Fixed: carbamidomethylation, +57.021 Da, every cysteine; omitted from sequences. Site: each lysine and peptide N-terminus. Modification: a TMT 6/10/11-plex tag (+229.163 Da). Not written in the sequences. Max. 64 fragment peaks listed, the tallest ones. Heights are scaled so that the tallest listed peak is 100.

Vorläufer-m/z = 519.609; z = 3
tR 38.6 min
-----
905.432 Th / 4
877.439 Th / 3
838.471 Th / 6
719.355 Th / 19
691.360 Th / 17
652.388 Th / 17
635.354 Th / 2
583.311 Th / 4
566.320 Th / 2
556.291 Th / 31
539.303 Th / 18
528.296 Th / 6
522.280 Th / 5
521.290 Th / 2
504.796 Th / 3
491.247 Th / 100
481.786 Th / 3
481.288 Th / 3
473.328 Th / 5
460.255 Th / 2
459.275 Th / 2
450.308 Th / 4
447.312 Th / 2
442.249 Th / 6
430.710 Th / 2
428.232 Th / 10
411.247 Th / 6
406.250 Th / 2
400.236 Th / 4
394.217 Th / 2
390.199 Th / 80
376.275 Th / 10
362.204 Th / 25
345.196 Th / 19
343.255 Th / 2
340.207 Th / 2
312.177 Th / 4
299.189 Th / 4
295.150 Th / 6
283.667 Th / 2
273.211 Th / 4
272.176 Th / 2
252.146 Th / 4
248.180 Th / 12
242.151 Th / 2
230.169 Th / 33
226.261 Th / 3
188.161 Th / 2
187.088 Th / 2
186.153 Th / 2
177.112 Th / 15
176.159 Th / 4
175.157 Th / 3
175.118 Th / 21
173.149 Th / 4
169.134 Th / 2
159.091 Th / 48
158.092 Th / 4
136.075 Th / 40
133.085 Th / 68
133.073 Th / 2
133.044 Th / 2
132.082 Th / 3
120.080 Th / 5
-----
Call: DPNYWIQVHR
Confidence in the match: 99%
Intensity explained: 43%
Cleavages seen: 9 of 9
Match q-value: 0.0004
Order not shown by the fragments: none
Explained peaks:
-----
905.432 Th / 4 = b5
877.439 Th / 3 = a5
838.471 Th / 6 = y6
719.355 Th / 19 = b4
691.360 Th / 17 = a4
652.388 Th / 17 = y5
635.354 Th / 2 = n/a
583.311 Th / 4 = n/a
566.320 Th / 2 = n/a
556.291 Th / 31 = b3
539.303 Th / 18 = y4
528.296 Th / 6 = a3
522.280 Th / 5 = y4-NH3
521.290 Th / 2 = y4-H2O
504.796 Th / 3 = n/a
491.247 Th / 100 = n/a
481.786 Th / 3 = n/a
481.288 Th / 3 = n/a
473.328 Th / 5 = n/a
460.255 Th / 2 = n/a
459.275 Th / 2 = n/a
450.308 Th / 4 = n/a
447.312 Th / 2 = n/a
442.249 Th / 6 = b2
430.710 Th / 2 = n/a
428.232 Th / 10 = n/a
411.247 Th / 6 = y3
406.250 Th / 2 = n/a
400.236 Th / 4 = n/a
394.217 Th / 2 = y3-NH3
390.199 Th / 80 = n/a
376.275 Th / 10 = n/a
362.204 Th / 25 = n/a
345.196 Th / 19 = b1
343.255 Th / 2 = n/a
340.207 Th / 2 = n/a
312.177 Th / 4 = y2
299.189 Th / 4 = n/a
295.150 Th / 6 = y2-NH3
283.667 Th / 2 = n/a
273.211 Th / 4 = n/a
272.176 Th / 2 = n/a
252.146 Th / 4 = n/a
248.180 Th / 12 = n/a
242.151 Th / 2 = n/a
230.169 Th / 33 = cleaved tag
226.261 Th / 3 = n/a
188.161 Th / 2 = n/a
187.088 Th / 2 = n/a
186.153 Th / 2 = n/a
177.112 Th / 15 = n/a
176.159 Th / 4 = n/a
175.157 Th / 3 = n/a
175.118 Th / 21 = y1
173.149 Th / 4 = n/a
169.134 Th / 2 = n/a
159.091 Th / 48 = immonium W
158.092 Th / 4 = y1-NH3
136.075 Th / 40 = immonium Y
133.085 Th / 68 = n/a
133.073 Th / 2 = n/a
133.044 Th / 2 = n/a
132.082 Th / 3 = n/a
120.080 Th / 5 = n/a
-----

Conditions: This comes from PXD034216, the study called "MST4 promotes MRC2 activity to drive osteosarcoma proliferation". Derived from Homo sapiens. Conditions of this sample: strain: SaOS-2; material: osteosarcoma cells; tmt mix: MST4 overexpression and empty vector control, three replicates each. enzyme=trypsin. Note that the data were acquired on Orbitrap Fusion with HCD fragmentation.